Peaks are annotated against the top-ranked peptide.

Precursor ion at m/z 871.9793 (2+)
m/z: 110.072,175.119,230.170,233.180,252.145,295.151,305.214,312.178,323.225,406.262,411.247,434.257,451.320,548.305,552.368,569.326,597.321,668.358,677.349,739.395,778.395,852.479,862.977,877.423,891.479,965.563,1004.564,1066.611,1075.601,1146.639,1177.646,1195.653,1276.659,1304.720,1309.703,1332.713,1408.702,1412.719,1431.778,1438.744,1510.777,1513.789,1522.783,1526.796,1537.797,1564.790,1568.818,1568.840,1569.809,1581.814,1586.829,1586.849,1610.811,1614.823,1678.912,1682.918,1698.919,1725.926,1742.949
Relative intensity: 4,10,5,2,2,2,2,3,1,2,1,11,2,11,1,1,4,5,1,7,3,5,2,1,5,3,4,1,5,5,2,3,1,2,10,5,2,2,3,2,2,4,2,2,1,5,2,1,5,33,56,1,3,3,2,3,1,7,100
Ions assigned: [(175.119, "y1 +R"), (312.178, "y2 +H"), (411.247, "y3 +V"), (548.305, "y4 +H"), (677.349, "y5 +E"), (778.395, "y6 +T"), (891.479, "y7 +L"), (1004.564, "y8 +I"), (1075.601, "y9 +A"), (1146.639, "y10 +A"), (1309.703, "y11 +Y"), (434.257, "b1 +(+304.21)-E"), (597.321, "b2 +Y"), (668.358, "b3 +A"), (739.395, "b4 +A"), (852.479, "b5 +I"), (965.563, "b6 +L"), (1066.611, "b7 +T"), (1195.653, "b8 +E"), (1332.713, "b9 +H"), (1431.778, "b10 +V"), (1568.840, "b11 +H"), (295.151, "y2-NH3"), (1177.646, "b8-H2O"), (406.262, "a1"), (569.326, "a2"), (1304.720, "a9"), (862.977, "precursor-H2O++"), (1742.949, "precursor"), (110.072, "imm(H)"), (305.214, "cleaved tag")]
Rank 1: (+304.21)-EYAAILTEHVHR
Estimated probability: 99%
Elemental formula: C72[13C]7H124N20[15N]2O22
Calculated monoisotopic mass: 1741.9436 Da
Mass error: +0.3 ppm
Intensity explained: 60%
Bond coverage: 11 of 11
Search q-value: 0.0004
Protein: Catenin alpha-3-like (LOC103057501, A0A9F2KWL9)
Protein positions: 48-59
Residues the ladder does not order: none

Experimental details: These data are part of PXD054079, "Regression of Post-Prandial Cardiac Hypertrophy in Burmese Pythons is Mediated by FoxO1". organism=Python bivittatus. The protease used was trypsin. The spectra were recorded on Q Exactive HF-X. These are deconvoluted peaks, so an ion of higher charge, the precursor included, can appear at its 1+ m/z.